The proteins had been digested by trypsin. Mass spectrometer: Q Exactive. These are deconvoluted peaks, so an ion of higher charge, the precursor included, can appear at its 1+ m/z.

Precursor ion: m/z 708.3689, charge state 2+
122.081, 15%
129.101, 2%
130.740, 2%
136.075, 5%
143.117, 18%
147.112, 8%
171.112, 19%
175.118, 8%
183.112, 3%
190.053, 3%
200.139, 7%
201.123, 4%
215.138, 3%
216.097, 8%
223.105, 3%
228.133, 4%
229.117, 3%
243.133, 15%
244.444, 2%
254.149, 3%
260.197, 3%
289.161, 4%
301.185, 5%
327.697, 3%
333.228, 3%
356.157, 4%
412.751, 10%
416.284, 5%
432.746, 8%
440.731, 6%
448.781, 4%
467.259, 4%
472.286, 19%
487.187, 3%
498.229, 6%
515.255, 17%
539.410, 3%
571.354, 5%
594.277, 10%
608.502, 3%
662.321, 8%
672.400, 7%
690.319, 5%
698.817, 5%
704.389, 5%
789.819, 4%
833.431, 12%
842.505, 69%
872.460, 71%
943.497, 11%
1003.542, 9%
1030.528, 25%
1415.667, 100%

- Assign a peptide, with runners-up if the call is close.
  {"AVSQSAPLFPENR": "firm, 99%"}

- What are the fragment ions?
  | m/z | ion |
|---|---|
| 143.12 | a(2) |
| 171.11 | b(2) |
| 175.12 | y(1) |
| 289.16 | y(2) |
| 498.23 | y(4)-NH3 |
| 515.26 | y(4) |
| 662.32 | y(5) |
| 872.46 | y(7) |
| 943.50 | y(8) |
| 1030.53 | y(9) |

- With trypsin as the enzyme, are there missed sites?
  Zero.

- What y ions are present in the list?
  y1, y2, y4, y5, y7, y8 and y9.